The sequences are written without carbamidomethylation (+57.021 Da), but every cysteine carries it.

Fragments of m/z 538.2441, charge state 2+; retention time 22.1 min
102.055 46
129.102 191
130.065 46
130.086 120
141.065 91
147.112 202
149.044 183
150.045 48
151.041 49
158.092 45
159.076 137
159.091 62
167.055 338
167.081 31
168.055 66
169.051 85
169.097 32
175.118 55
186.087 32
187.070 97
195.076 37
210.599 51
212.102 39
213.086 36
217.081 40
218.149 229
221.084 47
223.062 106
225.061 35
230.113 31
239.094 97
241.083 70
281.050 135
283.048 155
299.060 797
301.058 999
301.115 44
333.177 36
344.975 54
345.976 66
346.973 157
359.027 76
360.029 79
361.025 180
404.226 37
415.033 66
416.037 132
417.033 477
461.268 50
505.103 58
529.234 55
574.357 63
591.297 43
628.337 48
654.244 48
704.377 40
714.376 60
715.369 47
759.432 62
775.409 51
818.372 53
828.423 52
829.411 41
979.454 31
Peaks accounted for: 147.112: y1 | 218.149: y2 | 404.226: y3 | 818.372: y7 | 129.102: y1-H2O | 130.086: y1-NH3 | 241.083: b2-NH3 | 654.244: b6-H2O | 230.113: a2 | 529.234: precursor-H2O^2+ | 102.055: imm E | 159.091: imm W
Suggested sequence: QEGNENWAK (prob. 0.90)
Molecular formula: C45H66N14O17 | Precursor error: +0.6 ppm | Matched intensity: 16% | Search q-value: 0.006 | Measured neutral mass: 1074.474 Da | Order not fixed by the main ion series: Q1-E2, G3-N6

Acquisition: Peptides were produced with trypsin as the protease. Data were collected on Q Exactive HF-X.